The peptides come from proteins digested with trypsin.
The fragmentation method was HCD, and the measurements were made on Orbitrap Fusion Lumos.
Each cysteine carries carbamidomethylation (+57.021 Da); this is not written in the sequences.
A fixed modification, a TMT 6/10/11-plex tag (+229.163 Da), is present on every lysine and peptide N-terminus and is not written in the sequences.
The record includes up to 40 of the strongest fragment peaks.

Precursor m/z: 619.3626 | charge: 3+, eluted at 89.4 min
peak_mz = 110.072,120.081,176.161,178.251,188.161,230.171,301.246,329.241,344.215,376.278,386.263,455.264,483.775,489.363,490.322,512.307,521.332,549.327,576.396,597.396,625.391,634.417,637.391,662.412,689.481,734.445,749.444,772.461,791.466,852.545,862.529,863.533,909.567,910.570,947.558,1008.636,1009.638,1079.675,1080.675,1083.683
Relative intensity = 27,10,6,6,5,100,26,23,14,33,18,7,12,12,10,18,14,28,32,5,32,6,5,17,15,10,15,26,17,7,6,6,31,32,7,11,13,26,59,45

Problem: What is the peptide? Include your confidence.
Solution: NPALFHGVGPFNK [99%]

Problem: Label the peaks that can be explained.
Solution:
376.28  y1
490.32  y2
637.39  y3
734.45  y4
791.47  y5
947.56  y7
344.22  b1
512.31  b3
625.39  b4
772.46  b5
455.26  b6^2+
483.78  b7^2+
597.40  a4
110.07  immonium H
120.08  immonium F
230.17  intact tag
Probable co-eluting peptide: VGYISLK, charge 2, m/z 619.40; its peaks: b2 386.26, y2 489.36, b3 549.33, y3 576.40, b4 662.41, y4 689.48, b5 749.44, y5 852.55, b6 862.53, y6 909.57